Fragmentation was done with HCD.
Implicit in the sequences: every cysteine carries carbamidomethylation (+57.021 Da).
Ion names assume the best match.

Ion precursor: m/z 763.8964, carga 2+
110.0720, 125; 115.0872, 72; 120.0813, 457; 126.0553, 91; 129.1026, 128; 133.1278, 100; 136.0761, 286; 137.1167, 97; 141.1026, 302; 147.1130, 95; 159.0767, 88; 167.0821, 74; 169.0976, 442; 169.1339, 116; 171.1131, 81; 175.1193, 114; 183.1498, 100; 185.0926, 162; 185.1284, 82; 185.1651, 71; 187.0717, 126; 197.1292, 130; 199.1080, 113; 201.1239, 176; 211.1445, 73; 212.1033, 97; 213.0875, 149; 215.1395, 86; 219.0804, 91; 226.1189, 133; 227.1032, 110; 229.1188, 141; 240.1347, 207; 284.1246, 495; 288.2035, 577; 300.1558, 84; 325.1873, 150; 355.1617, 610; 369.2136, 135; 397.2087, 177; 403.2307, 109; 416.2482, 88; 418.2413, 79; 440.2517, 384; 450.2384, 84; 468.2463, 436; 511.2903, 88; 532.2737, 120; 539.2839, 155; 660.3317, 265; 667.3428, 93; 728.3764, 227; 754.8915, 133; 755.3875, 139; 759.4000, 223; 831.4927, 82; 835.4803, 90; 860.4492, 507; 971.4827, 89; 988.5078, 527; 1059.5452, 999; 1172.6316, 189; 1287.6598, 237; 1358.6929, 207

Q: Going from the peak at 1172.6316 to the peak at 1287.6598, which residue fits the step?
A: Difference 115.0282, in line with aspartate (D) (residue mass 115.0269).

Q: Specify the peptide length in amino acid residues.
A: Its length is 14 residues.

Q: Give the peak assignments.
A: 141.1026 (a2) | 159.0767 (internal-AD-28) | 169.0976 (b2) | 175.1193 (y1) | 185.1284 (internal-IA) | 187.0717 (internal-AD) | 201.1239 (internal-TV) | 229.1188 (internal-DI) | 240.1347 (b3) | 284.1246 (internal-PAD) | 288.2035 (y2) | 300.1558 (internal-ADI) | 355.1617 (b4) | 397.2087 (internal-PADI) | 403.2307 (y3) | 440.2517 (a5) | 450.2384 (b5-18) | 468.2463 (b5) | 511.2903 (a6) | 532.2737 (y4) | 539.2839 (b6) | 660.3317 (y5) | 667.3428 (b7) | 728.3764 (y13^2+) | 754.8915 (prec-18^2+) | 755.3875 (prec-17^2+) | 759.4000 (y6) | 860.4492 (y7) | 971.4827 (y8-17) | 988.5078 (y8) | 1059.5452 (y9) | 1172.6316 (y10) | 1287.6598 (y11) | 1358.6929 (y12)

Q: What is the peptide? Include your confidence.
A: APADIAQTVQEDLR [0.99]

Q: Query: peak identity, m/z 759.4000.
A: The peak at m/z 759.4000 is the ion y6, which here means the last 6 residues (VQEDLR), charge 1+.

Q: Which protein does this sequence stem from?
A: Ras GTPase-activating protein-binding protein 1 (G3BP1, Q13283), residues 234 to 247.

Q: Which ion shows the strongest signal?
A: m/z 1059.5452: y9, the last 9 residues (AQTVQEDLR), charge 1+.

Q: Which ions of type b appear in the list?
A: b2, b3, b4, b5, b6 and b7.